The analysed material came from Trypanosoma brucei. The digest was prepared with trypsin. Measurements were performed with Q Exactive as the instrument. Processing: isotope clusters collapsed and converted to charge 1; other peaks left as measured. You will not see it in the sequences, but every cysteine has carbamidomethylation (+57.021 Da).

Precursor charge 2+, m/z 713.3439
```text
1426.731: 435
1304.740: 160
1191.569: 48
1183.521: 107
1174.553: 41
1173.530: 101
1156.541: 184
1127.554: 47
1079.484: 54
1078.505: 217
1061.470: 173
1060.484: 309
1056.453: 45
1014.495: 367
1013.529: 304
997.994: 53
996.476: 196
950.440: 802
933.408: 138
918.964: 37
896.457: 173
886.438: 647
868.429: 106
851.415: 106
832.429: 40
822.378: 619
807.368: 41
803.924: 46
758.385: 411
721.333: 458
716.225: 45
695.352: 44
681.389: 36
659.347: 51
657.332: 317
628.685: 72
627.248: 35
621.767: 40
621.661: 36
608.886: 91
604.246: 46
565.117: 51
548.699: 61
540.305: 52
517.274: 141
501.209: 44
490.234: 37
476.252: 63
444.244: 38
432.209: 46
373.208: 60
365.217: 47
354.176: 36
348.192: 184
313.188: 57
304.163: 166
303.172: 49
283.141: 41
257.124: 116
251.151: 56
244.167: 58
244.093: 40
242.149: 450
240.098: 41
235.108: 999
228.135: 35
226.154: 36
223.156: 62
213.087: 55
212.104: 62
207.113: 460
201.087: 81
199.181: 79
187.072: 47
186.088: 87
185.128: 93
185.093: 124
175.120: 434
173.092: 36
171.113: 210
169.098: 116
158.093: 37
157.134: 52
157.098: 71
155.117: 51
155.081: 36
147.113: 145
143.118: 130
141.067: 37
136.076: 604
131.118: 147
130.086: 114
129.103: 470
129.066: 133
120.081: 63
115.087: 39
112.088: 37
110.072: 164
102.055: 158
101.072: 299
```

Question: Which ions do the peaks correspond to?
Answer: b2 = 235.108, y8 = 950.440, y8-CH4SO = 886.438, y7 = 822.378, Y immonium = 136.076, a2 = 207.113, y6 = 721.333, y1 = 175.120, y7-CH4SO = 758.385, y9-CH4SO = 1014.495, y6-CH4SO = 657.332, y9-H2O = 1060.484, Q immonium = 101.072, y9 = 1078.505, b3 = 348.192, y9-NH3 = 1061.470, y2 = 304.163, E immonium = 102.055, y4 = 517.274, y8-NH3 = 933.408, b4 = 476.252, int ALQ = 313.188, y10-NH3 = 1174.553, y1-NH3 = 158.093, R-NH3 immonium = 112.088

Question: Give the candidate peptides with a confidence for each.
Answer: YALQQTGM(ox)NVER (prob. 0.99)

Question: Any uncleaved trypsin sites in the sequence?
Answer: The peptide contains none.